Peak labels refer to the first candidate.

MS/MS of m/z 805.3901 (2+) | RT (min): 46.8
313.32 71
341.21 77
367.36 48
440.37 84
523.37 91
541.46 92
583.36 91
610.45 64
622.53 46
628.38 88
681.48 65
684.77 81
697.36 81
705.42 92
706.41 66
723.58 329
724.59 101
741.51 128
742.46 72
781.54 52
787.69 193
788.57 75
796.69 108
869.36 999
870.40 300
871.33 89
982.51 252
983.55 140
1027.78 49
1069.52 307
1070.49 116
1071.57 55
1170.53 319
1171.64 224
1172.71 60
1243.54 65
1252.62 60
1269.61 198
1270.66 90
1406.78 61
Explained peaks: 367.36 (y3), 583.36 (y5), 697.36 (y6), 869.36 (y8), 982.51 (y9), 1069.52 (y10), 1170.53 (y11), 1269.61 (y12), 684.77 (y13 2+), 341.21 (b4), 440.37 (b5), 541.46 (b6), 628.38 (b7), 741.51 (b8), 1027.78 (b11), 1243.54 (b13), 1406.78 (b14), 1252.62 (y12-NH3), 523.37 (b6-H2O), 610.45 (b7-H2O), 723.58 (b8-H2O), 781.54 (b9-NH3), 313.32 (a4), 796.69 (precursor-H2O 2+), 724.59 (b8-H2O 13C), 742.46 (b8 13C), 870.40 (y8 13C), 983.55 (y9 13C), 1070.49 (y10 13C), 1171.64 (y11 13C), 1270.66 (y12 13C)
Best candidate: GALVVTSIGDNSEM[Dioxidation]GK, 0.85
Modified residues: dioxidation on M14
Elemental formula: C65H112N18O27S
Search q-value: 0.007
Precursor neutral mass: 1608.766 Da
Order taken from the database: G1-L3, G9-D10, S12-E13, G15-K16

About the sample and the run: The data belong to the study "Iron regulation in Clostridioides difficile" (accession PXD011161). Sample: Clostridioides difficile 050-P50-2011. Conditions of this sample: material: cells (cytoplasmic proteome); genotype: wild type; treatment: high iron; dose: 15 µM iron; time: exponential growth phase; medium: Clostridium difficile minimal medium (CDMM). The digest was prepared with trypsin. Spectra from LTQ Orbitrap Elite, fragmentation method CID. The fragment scans are low resolution (about ±0.5 m/z).